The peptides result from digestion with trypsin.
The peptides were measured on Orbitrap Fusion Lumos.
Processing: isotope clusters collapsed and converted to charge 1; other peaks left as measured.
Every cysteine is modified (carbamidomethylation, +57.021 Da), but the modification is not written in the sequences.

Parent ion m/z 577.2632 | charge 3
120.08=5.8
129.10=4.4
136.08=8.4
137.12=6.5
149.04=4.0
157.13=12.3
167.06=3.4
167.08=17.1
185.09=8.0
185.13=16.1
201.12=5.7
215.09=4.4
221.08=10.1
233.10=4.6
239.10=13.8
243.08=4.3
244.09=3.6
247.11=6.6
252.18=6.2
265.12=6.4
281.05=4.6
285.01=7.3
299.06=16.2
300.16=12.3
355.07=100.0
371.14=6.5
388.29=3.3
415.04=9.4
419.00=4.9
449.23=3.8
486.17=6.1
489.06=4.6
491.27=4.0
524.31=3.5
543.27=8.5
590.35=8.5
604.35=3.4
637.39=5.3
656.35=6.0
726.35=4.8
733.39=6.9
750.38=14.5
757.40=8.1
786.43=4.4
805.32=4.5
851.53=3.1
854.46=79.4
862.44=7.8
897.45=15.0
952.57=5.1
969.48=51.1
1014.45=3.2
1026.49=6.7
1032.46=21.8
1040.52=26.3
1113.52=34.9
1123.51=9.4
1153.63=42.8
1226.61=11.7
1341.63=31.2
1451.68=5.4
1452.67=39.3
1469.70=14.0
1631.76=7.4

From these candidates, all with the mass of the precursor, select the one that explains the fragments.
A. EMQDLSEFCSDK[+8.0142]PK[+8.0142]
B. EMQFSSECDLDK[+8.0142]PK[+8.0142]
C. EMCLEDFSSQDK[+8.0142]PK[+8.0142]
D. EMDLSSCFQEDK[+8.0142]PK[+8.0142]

A. How many b and y ions does each candidate match? 11 for A, 4 for B, 3 for C and 3 for D.

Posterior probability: 99%
Fragment ions:
y12-NH3 1452.67
y9 1113.52
y11 1341.63
y7 897.45
y6 750.38
y12 1469.70
y10 1226.61
y5 590.35
y8 1026.49
y1-H2O 137.12
b3-H2O 371.14
y2 252.18
b4-H2O 486.17
Imm-F 120.08
y12-H2O 1451.68
y12-H2O^2 726.35
a2 233.10
b2-H2O 243.08
y7^2 449.23
y3 388.29